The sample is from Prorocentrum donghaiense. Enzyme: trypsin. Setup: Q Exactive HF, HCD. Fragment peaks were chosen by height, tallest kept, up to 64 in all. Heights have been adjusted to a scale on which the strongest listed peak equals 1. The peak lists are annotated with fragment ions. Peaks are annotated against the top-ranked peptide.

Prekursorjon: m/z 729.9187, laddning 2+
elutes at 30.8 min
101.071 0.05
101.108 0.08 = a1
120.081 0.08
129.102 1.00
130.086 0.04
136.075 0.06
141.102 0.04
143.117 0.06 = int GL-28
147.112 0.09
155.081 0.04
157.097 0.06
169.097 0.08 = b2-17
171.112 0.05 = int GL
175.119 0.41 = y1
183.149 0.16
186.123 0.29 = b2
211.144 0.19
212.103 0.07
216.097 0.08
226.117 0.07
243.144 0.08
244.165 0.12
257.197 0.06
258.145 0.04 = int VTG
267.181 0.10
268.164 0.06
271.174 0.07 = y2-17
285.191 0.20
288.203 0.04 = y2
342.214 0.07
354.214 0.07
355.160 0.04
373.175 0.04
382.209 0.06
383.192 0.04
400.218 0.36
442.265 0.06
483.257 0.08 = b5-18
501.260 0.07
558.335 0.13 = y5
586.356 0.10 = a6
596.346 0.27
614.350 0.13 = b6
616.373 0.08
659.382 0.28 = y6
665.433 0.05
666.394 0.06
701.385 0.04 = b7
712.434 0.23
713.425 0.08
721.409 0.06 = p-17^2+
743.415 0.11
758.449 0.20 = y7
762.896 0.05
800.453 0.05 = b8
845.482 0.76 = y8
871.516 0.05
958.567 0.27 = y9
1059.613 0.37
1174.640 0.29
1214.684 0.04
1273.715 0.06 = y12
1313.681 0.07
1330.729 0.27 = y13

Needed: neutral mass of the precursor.
(m/z − 1.00728) × 2 = 1457.823 Da.

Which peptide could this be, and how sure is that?
KGLDSISVTGNVLR (very high, 99%)